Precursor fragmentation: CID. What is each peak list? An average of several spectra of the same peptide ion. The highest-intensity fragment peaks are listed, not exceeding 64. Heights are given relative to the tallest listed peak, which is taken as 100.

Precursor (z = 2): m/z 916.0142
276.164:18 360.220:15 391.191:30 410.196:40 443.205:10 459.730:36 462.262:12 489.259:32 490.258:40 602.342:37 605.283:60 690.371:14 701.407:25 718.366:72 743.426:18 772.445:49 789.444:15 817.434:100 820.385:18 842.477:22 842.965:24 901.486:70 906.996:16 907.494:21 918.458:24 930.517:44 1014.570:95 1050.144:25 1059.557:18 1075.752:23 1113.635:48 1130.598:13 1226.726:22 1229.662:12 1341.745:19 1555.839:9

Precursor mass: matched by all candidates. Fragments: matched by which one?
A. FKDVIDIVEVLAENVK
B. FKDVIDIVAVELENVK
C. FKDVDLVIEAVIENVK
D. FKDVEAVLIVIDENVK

The answer is C.

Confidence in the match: high
Peak identities:
- b7, 817.43
- y9, 1014.57
- b6, 718.37
- y8, 901.49
- b5, 605.28
- y7, 772.45
- y10, 1113.64
- b8, 930.52
- b4, 490.26
- y5, 602.34
- y4, 489.26
- b3, 391.19
- y6, 701.41
- y15++ isotope, 842.97
- y15++, 842.48
- y11, 1226.73
- parent-NH3++, 907.49
- y12, 1341.75
- b2, 276.16
- b9, 1059.56
- parent-H2O++, 907.00
- y3, 360.22
- a7, 789.44
- a6, 690.37
- b10, 1130.60
- a4, 462.26
- b11, 1229.66
- int. DVDL, 443.21
- y14, 1555.84